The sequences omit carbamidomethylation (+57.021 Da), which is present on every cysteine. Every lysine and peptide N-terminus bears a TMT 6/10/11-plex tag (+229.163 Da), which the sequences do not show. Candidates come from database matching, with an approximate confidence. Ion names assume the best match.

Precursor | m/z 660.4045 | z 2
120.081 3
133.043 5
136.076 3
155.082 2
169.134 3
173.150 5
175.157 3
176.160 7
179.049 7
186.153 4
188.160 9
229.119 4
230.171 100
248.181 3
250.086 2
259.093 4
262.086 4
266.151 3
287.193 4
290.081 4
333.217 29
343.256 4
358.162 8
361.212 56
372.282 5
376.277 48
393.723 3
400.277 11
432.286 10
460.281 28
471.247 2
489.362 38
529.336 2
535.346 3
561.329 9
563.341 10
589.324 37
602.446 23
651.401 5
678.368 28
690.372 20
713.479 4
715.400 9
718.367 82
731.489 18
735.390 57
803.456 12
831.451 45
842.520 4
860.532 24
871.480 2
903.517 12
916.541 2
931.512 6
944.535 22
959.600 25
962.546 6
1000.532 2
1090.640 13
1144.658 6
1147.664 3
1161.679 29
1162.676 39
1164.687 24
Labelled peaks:
229.119,int. VE
230.171,whole tag
259.093,int. EE
333.217,a1
358.162,int. VEE
361.212,b1
376.277,y1
432.286,a2
460.281,b2
471.247,int. VEEI
489.362,y2
561.329,a3
589.324,b3
602.446,y3
651.401,parent-18^2
690.372,a4
713.479,y4-18
718.367,b4
731.489,y4
803.456,a5
831.451,b5
842.520,y5-18
860.532,y5
916.541,a6
944.535,b6
959.600,y6
Putative IDs:
1) MVEEILK, probability 99%
Chemical formula: C54[13C]8H108N10[15N]2O16S | Monoisotopic mass: 1318.7936 Da | Share of listed intensity explained: 66% | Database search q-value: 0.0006 | Protein: Fibrinogen gamma chain (Fgg, P02680) | Location: 115-121 | Protein's organism: Rattus norvegicus | Observed mass: 1318.794 Da

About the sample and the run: The sample was taken from Rattus norvegicus. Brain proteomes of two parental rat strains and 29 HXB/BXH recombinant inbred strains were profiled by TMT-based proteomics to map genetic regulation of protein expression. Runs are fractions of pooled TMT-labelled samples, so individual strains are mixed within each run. Sample conditions: material: whole brain. Enzyme used for proteolysis: trypsin. Instrument: Orbitrap Fusion (fragmentation by HCD).